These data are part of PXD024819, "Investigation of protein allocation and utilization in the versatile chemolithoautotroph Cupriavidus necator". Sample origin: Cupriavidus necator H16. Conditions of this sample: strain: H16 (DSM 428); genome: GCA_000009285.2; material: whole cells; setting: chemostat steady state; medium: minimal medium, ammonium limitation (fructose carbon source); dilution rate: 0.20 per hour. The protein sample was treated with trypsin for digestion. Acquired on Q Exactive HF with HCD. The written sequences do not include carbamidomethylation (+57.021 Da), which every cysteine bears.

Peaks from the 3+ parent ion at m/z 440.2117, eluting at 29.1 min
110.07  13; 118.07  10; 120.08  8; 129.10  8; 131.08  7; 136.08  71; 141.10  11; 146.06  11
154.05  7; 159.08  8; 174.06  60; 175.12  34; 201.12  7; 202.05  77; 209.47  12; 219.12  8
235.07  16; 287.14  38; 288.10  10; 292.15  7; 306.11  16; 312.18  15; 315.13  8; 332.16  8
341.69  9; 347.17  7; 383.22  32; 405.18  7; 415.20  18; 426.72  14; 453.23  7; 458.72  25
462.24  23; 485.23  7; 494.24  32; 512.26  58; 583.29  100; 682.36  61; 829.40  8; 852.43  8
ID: W(+31.99)IASM(+15.99)VAEAHR
Assignment confidence: 90%
Calculated mass: 1317.6136 Da
Backbone bonds with an ion: 9 of 10
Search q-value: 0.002
Fragment ions:
175.12  y1 +R
312.18  y2 +H
383.22  y3 +A
512.26  y4 +E
583.29  y5 +A
292.15  y5 2+
682.36  y6 +V
341.69  y6 2+
829.40  y7 +M(+15.99)
415.20  y7 2+
458.72  y8 2+ +S
494.24  y9 2+ +A
332.16  b2 +W(+31.99)I
852.43  y8-CH4SO
426.72  y8-CH4SO 2+
462.24  y9-CH4SO 2+
485.23  y9-H2O 2+
131.08  int AS-CO
159.08  int AS
235.07  int SM(+15.99)
288.10  int ASM(+15.99)-H2O
306.11  int ASM(+15.99)
405.18  int ASM(+15.99)V
110.07  immonium H